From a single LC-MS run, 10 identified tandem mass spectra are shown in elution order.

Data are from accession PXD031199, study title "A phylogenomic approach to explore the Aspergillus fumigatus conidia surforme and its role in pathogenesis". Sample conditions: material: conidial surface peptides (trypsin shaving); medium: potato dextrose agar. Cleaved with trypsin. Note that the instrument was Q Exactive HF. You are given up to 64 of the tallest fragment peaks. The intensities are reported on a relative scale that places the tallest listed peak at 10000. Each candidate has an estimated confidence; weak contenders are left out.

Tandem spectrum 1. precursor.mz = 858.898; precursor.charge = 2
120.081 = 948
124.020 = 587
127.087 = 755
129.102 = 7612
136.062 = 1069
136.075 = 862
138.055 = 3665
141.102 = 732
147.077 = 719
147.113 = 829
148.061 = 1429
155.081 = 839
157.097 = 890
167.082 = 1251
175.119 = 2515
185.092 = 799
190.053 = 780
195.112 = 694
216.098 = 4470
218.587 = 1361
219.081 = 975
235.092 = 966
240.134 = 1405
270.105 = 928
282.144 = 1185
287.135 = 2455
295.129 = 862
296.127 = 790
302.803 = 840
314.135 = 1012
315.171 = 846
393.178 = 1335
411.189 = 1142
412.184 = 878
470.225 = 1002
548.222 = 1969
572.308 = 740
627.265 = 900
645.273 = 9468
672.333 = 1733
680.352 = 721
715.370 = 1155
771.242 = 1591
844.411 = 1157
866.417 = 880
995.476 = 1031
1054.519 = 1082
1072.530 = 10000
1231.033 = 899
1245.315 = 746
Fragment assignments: y1 (148.061); y2 (235.092); y5 (548.222); y6 (645.273); b6 (715.370); b7 (844.411); b9 (1072.530); y6-H2O (627.265); b9-H2O (1054.519); int(PPS) (282.144); int(PSE-H2O) (296.127); int(PSE) (314.135); int(PPSE) (411.189)
Shortlist:
* KVSREDELDPPSESE | probable
Bond coverage: 6 of 14
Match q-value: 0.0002

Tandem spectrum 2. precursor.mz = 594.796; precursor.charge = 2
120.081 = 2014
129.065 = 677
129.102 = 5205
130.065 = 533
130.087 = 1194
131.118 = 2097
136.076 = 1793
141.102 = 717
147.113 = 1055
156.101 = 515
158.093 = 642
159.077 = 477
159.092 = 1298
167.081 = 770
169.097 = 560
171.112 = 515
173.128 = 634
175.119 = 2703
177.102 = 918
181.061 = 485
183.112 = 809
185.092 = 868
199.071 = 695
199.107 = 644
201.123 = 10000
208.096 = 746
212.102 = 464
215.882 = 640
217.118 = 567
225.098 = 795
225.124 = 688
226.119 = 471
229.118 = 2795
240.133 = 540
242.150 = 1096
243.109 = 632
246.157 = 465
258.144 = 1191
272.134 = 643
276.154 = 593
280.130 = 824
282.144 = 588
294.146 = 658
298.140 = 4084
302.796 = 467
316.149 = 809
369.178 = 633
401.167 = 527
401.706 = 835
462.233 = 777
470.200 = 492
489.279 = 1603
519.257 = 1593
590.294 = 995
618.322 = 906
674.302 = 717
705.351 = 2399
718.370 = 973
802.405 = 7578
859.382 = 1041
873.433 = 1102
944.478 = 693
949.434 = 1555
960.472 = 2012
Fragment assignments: y1 (147.113); y6 (519.257); y9 (802.405); y9 2+ (401.706); y10 (873.433); y11 (960.472); b2 (229.118); b3 (316.149); y1-H2O (129.102); y1-NH3 (130.087); b3-H2O (298.140); b4-H2O (369.178); a2 (201.123); int(SA) (159.077); int(PN) (212.102); int(VSA-H2O) (240.133); int(VSA) (258.144); int(PNGGSG) (470.200)
Shortlist:
* EVSASVPNGGSGK | probable
Bond coverage: 5 of 12
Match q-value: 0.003

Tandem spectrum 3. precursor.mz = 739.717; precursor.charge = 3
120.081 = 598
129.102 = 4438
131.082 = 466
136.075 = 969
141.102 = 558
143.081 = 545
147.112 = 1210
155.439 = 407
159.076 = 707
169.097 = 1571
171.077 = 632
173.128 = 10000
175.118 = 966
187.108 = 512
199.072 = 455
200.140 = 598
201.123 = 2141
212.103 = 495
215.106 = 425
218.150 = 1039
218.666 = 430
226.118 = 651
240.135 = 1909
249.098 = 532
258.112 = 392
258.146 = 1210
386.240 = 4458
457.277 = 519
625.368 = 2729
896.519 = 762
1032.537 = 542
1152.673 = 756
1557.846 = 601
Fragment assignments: y1 (147.112); y2 (218.150); y4 (386.240); y5 (457.277); y7 (625.368); y10 (896.519); y13 (1152.673); b2 (201.123); b3 (258.146); y1-H2O (129.102); y2-H2O (200.140); b3-H2O (240.135); a2 (173.128); int(GT-CO) (131.082); int(PA-CO) (141.102); int(AA) (143.081); int(GT) (159.076); int(PA) (169.097)
Shortlist:
* SLGTSSTSDTQGAKASLPAAPAAK | probable
Bond coverage: 9 of 23
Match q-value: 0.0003

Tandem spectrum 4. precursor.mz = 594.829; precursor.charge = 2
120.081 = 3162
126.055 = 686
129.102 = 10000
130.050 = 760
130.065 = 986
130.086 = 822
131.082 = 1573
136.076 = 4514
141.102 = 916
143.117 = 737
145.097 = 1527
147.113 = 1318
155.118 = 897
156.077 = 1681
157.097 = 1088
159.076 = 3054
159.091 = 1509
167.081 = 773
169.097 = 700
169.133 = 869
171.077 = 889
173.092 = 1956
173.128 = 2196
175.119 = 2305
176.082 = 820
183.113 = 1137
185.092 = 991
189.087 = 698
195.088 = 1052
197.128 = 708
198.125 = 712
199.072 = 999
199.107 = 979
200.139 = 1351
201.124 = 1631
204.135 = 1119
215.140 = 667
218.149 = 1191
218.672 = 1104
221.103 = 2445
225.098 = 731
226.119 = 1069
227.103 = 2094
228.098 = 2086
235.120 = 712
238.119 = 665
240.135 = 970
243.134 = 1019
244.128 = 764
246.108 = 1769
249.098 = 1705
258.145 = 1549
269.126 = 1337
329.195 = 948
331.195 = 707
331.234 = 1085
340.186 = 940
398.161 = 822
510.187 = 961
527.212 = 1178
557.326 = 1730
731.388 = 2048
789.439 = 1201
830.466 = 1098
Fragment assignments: y1 (147.113); y2 (218.149); y3 (331.234); y5 (557.326); y7 (731.388); y8 (830.466); b2 (159.076); b3 (246.108); y1-H2O (129.102); y1-NH3 (130.086); y2-H2O (200.139); y2-NH3 (201.124); b3-H2O (228.098); a2 (131.082); int(GSI-H2O) (240.135); int(GSI) (258.145); int(PEL) (340.186)
Shortlist:
* TGSIVSSPELAK | confident
Bond coverage: 8 of 11
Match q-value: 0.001

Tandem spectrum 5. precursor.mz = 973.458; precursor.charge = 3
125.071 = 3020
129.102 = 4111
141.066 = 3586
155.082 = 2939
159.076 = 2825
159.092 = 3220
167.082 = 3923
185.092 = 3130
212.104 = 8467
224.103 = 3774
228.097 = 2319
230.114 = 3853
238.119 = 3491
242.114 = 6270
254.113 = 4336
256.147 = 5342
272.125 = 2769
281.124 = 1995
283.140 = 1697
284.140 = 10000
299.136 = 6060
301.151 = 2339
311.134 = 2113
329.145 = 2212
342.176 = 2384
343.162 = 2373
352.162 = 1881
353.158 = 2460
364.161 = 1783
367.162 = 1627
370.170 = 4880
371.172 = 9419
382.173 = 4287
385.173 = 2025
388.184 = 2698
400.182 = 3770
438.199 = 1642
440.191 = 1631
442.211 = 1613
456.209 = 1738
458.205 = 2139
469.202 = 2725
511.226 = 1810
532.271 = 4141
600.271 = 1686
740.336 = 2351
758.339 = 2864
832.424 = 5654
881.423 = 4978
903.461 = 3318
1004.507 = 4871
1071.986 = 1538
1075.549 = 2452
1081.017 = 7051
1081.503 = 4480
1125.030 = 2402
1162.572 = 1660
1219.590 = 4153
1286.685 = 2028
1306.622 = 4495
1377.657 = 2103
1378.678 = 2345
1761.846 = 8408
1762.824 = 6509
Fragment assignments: y6 (532.271); y9 (832.424); y10 (903.461); y11 (1004.507); y12 (1075.549); y13 (1162.572); y14 (1219.590); y15 (1306.622); y16 (1377.657); y20 (1761.846); y20 2+ (881.423); y25 2+ (1081.017); b2 (159.076); b3 (230.114); b4 (301.151); b5 (388.184); b8 (758.339); y1-H2O (129.102); y25-H2O 2+ (1071.986); b2-H2O (141.066); b3-H2O (212.104); b4-H2O (283.140); b5-H2O (370.170); b8-H2O (740.336); int(PG) (155.082); int(SP-H2O) (167.082); int(SP) (185.092); int(SPG-H2O) (224.103); int(SPG) (242.114); int(PW) (284.140); int(PGSG) (299.136); int(SPGS) (329.145); int(SSAP) (343.162); int(SPW-H2O) (353.158); int(SPW) (371.172); int(PGTE) (385.173); int(PGSSA) (400.182); int(PGTEA) (456.209); int(SPWS) (458.205); immonium W (159.092)
Shortlist:
* GTAASPWSPGSSAPGTEASGSATAGSRPGSGSK | probable
Bond coverage: 15 of 32
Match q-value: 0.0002

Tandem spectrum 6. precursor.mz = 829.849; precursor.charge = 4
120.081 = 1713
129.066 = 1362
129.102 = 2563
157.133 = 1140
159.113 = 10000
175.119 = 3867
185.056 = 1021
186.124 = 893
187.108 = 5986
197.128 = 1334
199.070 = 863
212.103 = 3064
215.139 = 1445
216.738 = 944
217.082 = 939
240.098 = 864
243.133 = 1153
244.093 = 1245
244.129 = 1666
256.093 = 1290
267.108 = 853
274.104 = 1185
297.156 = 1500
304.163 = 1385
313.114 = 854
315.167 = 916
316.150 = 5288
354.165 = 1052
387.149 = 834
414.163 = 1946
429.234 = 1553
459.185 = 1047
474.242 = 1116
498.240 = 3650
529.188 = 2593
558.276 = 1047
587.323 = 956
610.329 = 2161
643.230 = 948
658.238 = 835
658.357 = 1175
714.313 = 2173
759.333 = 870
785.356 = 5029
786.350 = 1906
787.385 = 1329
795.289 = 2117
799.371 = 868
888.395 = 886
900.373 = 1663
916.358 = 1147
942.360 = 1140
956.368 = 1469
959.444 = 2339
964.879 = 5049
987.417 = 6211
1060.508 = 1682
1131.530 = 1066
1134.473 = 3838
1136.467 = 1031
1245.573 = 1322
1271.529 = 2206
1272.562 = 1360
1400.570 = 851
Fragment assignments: y1 (175.119); y2 (304.163); y4 (498.240); y6 (714.313); y7 (785.356); y8 (900.373); y9 (987.417); y10 (1134.473); y11 (1271.529); y12 (1400.570); y16 2+ (916.358); y17 2+ (964.879); b2 (187.108); b3 (316.150); b4 (429.234); b5 (558.276); b9 (888.395); y17-NH3 2+ (956.368); a2 (159.113); int(GA) (129.066); int(VP) (197.128); int(SE-H2O) (199.070); int(PN) (212.103); int(EL-CO) (215.139); int(SE) (217.082); int(EL) (243.133); int(QD) (244.093); int(DSA-H2O) (256.093); int(EH) (267.108); int(DSA) (274.104); int(PNSD) (414.163); int(PNSDD) (529.188); immonium F (120.081)
Shortlist:
* SVELEDSGAQDSAVPNSDDEHFSDASEGHER | confident
Bond coverage: 17 of 30
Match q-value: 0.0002

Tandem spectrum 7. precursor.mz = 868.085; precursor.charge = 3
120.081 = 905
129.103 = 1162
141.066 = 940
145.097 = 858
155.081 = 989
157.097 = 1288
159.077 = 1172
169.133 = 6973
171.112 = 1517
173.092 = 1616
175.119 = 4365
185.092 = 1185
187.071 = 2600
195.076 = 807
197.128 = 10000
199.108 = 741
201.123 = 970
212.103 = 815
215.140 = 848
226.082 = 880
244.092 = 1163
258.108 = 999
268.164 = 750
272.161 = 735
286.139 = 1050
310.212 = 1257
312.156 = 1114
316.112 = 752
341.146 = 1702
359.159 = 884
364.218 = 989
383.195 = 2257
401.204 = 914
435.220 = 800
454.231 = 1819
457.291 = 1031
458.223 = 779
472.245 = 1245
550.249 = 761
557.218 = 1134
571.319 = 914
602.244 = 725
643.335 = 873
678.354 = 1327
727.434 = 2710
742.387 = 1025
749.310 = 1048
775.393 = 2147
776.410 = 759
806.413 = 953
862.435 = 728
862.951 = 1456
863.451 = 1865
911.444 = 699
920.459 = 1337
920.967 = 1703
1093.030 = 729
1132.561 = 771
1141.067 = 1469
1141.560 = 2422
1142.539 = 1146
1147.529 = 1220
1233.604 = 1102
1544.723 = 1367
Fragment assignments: y4 (435.220); y5 (550.249); y6 (678.354); y7 (775.393); y11 (1147.529); y15 (1544.723); b2 (197.128); b3 (310.212); b9 (911.444); b22 2+ (1141.560); y1-H2O (129.103); a2 (169.133); int(PSDTSN) (602.244); immonium F (120.081)
Shortlist:
* PVIPSDTSNFPTAQGSNNPKDNSSK | probable
Bond coverage: 10 of 24
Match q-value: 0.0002

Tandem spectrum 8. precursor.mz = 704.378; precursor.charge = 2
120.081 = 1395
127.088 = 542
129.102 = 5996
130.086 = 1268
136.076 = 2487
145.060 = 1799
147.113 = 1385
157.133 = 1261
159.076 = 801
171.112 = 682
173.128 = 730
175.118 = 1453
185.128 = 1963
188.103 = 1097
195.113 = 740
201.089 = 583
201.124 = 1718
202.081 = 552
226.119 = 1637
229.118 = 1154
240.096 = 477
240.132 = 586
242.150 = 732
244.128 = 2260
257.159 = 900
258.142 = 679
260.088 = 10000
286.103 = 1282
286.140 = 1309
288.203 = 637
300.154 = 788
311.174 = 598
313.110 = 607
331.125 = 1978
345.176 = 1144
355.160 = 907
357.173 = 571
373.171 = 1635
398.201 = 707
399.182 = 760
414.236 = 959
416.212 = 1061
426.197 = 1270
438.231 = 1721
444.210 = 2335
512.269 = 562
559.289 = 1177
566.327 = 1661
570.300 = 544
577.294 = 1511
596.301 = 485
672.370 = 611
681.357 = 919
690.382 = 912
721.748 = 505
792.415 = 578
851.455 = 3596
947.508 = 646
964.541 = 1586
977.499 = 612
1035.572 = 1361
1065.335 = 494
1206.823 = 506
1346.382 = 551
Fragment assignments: y1 (147.113); y3 (438.231); y4 (566.327); y5 (681.357); y7 (851.455); y8 (964.541); y9 (1035.572); b2 (145.060); b3 (260.088); b4 (373.171); b5 (444.210); y1-H2O (129.102); y1-NH3 (130.086); y2-H2O (257.159); y2-NH3 (258.142); y8-NH3 (947.508); b4-H2O (355.160); b5-H2O (426.197); b7-H2O (596.301); a4 (345.176); a5 (416.212); int(LA-CO) (157.133); int(LG) (171.112); int(LA) (185.128); int(DL-CO) (201.124); int(DL) (229.118); int(ALG) (242.150); int(DK) (244.128); int(GDL) (286.140); int(DLA) (300.154); int(GDLA) (357.173); int(GLDK) (414.236); immonium Y (136.076)
Shortlist:
* SGDLALGLDKYQK | confident
Bond coverage: 9 of 12
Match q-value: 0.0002

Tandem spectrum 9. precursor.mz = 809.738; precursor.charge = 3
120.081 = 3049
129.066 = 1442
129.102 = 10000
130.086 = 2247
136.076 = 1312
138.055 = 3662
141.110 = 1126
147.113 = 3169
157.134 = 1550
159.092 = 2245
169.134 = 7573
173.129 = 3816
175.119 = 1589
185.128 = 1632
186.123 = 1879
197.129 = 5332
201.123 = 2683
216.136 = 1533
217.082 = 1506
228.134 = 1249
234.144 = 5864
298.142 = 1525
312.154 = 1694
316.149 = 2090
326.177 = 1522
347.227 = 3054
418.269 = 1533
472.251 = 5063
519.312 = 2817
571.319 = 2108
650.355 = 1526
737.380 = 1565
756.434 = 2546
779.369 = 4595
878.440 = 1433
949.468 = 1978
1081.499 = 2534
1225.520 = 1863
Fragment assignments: y1 (147.113); y2 (234.144); y3 (347.227); y4 (418.269); y5 (519.312); y6 (650.355); y7 (737.380); y11 (1081.499); b2 (201.123); b3 (316.149); y1-H2O (129.102); y1-NH3 (130.086); y2-H2O (216.136); y18-H2O 2+ (949.468); b3-H2O (298.142); a2 (173.129); int(VGA) (228.134); int(DPV) (312.154); immonium Y (136.076)
Shortlist:
* ISDPVVSYRETVGAESSMTALSK | probable
Bond coverage: 10 of 22
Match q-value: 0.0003

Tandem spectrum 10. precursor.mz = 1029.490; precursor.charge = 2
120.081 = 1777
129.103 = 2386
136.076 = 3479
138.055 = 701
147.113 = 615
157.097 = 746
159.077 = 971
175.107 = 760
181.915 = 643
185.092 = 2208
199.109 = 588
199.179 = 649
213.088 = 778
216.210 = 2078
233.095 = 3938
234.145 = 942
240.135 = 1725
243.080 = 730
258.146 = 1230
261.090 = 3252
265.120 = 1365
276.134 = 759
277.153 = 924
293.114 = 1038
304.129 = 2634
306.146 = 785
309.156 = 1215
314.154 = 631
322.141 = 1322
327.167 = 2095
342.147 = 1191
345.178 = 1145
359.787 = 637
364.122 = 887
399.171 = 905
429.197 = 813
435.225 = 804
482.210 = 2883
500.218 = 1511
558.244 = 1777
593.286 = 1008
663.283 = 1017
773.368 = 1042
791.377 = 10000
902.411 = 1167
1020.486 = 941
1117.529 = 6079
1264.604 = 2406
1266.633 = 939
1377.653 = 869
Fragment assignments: y1 (147.113); y2 (234.145); y7 (791.377); y9 (1020.486); y10 (1117.529); y11 (1264.604); b2 (261.090); y1-H2O (129.103); y3-H2O (345.178); y7-H2O (773.368); y8-NH3 (902.411); b2-H2O (243.080); b3-H2O (342.147); b4-H2O (399.171); b5-H2O (500.218); b6-H2O (663.283); a2 (233.095); int(VG) (157.097); int(GT) (159.077); int(PT) (199.109); int(VGT-H2O) (240.135); int(VGT) (258.146); int(TY) (265.120); int(YI) (277.153); int(GTY-H2O) (304.129); int(PTQ-H2O) (309.156); int(GTY) (322.141); int(PTQ) (327.167); int(PTTE) (429.197); int(GTYI) (435.225); int(PTTEE) (558.244); immonium F (120.081); immonium Y (136.076)
Shortlist:
* EMVGTYIFPTQPTTEESK | probable
Bond coverage: 7 of 17
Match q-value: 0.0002